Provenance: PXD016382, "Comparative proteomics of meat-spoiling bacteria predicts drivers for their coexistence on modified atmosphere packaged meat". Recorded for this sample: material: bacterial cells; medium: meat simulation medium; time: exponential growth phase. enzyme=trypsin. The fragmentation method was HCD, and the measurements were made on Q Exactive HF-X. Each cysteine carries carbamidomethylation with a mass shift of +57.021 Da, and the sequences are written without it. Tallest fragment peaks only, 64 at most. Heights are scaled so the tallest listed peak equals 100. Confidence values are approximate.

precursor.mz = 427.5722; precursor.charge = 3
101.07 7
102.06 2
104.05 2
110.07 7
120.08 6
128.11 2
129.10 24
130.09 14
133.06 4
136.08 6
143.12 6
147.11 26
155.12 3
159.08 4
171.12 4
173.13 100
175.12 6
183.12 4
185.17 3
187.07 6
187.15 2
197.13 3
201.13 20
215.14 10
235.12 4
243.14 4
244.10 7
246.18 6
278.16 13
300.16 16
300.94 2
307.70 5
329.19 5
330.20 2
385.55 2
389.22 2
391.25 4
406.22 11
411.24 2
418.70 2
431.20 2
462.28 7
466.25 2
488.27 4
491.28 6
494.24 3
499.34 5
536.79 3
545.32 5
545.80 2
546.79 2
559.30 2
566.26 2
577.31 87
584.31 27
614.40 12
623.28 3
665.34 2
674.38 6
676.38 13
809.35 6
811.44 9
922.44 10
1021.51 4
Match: IGEGIHEGEIVK
Chance of being right: 99%
Close rivals: none close
Modifications: none
Chemical formula: C56H93N15O19
Error: +13.7 ppm
Backbone bonds with an ion: 8 of 11
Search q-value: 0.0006
Measured neutral mass: 1279.695 Da
Peptide ends: one end was not made by the enzyme
Peaks accounted for: y_1+ 147.11; y_2+ 246.18; y_6+ 674.38; y_7+ 811.44; y_7++ 406.22; y_9++ 491.28; y_11++ 584.31; b_2+ 171.12; b_3+ 300.16; b_9+ 922.44; y_1-H2O+ 129.10; y_1-NH3+ 130.09; y_10-H2O++ 546.79; a_2+ 143.12; int(GEG) 244.10; E immonium 102.06; H immonium 110.07